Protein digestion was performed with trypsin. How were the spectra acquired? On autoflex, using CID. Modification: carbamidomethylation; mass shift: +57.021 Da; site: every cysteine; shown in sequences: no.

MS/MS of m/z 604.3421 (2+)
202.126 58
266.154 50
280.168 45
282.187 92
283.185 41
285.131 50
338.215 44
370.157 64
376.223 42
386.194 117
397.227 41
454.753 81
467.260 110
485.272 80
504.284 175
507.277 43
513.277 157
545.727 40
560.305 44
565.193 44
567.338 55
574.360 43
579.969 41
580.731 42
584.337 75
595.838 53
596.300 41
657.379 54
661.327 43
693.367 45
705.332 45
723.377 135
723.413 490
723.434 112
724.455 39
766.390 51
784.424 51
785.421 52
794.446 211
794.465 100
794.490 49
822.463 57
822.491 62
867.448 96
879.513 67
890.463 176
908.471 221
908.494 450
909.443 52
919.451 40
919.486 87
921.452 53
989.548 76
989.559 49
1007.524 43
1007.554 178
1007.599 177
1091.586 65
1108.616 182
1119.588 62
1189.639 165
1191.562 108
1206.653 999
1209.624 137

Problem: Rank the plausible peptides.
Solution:
* VTVNAPLHAGTK | firm, 99%

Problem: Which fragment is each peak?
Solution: y4 = 376.223; y5 = 513.277; y7 = 723.413; y8 = 794.446; y9 = 908.494; y9++ = 454.753; y10 = 1007.554; y10++ = 504.284; y11 = 1108.616; b5 = 485.272; y10-H2O = 989.548; y11-NH3 = 1091.586; b5-H2O = 467.260; precursor-NH3++ = 595.838